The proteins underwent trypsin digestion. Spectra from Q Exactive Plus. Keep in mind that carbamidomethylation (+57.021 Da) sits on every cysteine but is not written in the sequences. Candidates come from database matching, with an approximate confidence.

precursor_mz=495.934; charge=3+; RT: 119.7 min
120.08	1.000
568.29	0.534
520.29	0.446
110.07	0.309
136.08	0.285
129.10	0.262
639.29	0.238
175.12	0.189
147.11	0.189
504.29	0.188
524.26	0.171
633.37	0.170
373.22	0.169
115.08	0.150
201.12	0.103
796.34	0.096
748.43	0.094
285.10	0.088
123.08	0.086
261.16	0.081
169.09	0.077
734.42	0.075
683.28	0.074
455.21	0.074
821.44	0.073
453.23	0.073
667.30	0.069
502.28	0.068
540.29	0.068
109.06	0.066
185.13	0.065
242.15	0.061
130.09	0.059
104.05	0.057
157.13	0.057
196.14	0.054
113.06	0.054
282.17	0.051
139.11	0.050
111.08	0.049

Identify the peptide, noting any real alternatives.
HM[Oxidation]LGLPSTLFTPR [almost certain]

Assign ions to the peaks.
104.05  immonium M
110.07  immonium H
120.08  immonium F
175.12  y1
285.10  b2
373.22  y3
455.21  b4
502.28  y4-H2O
504.29  b5-CH4SO
520.29  y4
540.29  a5
568.29  b5
633.37  y5
734.42  y6
821.44  y7

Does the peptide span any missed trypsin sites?
The peptide contains none.

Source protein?
Dual specificity mitogen-activated protein kinase kinase 7 (Map2k7, Q8CE90), residues 89 to 101.

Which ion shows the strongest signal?
m/z 120.08 represents immonium F, namely the immonium ion of phenylalanine.